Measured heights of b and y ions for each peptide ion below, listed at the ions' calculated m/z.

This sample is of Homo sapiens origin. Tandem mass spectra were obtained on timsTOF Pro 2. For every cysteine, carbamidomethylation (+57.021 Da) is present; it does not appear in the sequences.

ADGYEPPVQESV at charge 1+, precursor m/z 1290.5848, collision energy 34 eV
658.341|39 <y6>, 755.393|46 <y7>, 829.373|82 <b8>, 884.436|20 <y8>
1086.474|13 <b10>, 1104.521|100 <y10>

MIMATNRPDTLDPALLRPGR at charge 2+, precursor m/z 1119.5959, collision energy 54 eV
818.401|100 <b7>, 879.552|75 <y8>, 1030.481|27 <b9>, 1107.663|44 <y10>
1208.711|19 <y11>, 1359.640|53 <b12>, 1420.791|45 <y13>

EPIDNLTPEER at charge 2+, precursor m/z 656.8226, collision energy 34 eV
433.204|80 <y3>, 530.257|92 <y4>, 569.257|85 <b5>, 631.305|88 <y5>
682.341|50 <b6>, 744.389|100 <y6>, 858.432|56 <y7>, 973.458|80 <y8>
1086.543|66 <y9>

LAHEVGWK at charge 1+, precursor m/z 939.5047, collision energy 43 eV
451.230|23 <b4>, 550.298|100 <b5>, 607.320|61 <b6>, 755.383|41 <y6>
793.399|92 <b7>

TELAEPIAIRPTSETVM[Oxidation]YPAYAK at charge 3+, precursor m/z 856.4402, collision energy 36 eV
231.098|86 <b2>, 344.182|73 <b3>, 381.213|27 <y3>, 415.219|95 <b4>
544.261|84 <b5>, 549.303|30 <y5>, 641.314|44 <b6>, 690.380|48 <b13^2>
712.366|43 <y6>, 754.398|100 <b7>, 815.401|55 <y14^2>, 825.435|33 <b8>
859.402|52 <y7>, 907.461|30 <y16^2>, 964.003|67 <y17^2>, 1012.530|71 <y18^2>
1077.051|77 <y19^2>, 1112.570|53 <y20^2>, 1169.112|53 <y21^2>, 1379.753|17 <b13>

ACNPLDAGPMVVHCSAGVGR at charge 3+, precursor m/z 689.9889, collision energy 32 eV
232.075|48 <b2>, 346.118|29 <b3>, 443.171|53 <b4>, 521.267|50 <y10^2>
546.299|54 <y6>, 556.255|56 <b5>, 635.313|54 <y12^2>, 663.824|52 <y13^2>
699.342|81 <y14^2>, 706.330|24 <y7>, 742.319|47 <b7>, 756.856|70 <y15^2>
813.398|45 <y16^2>, 843.389|100 <y8>, 861.924|66 <y17^2>, 918.913|31 <b18^2>
918.946|59 <y18^2>, 942.457|100 <y9>, 1041.526|27 <y10>, 1172.566|24 <y11>
1269.619|13 <y12>, 1326.641|12 <y13>, 1512.705|34 <y15>

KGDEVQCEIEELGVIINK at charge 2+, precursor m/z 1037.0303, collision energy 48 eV
261.156|34 <y2>, 301.151|16 <b3>, 430.193|94 <b4>, 487.324|43 <y4>
529.262|75 <b5>, 643.414|100 <y6>, 657.320|89 <b6>, 756.498|65 <y7>
1188.520|44 <b10>, 1586.737|39 <b14>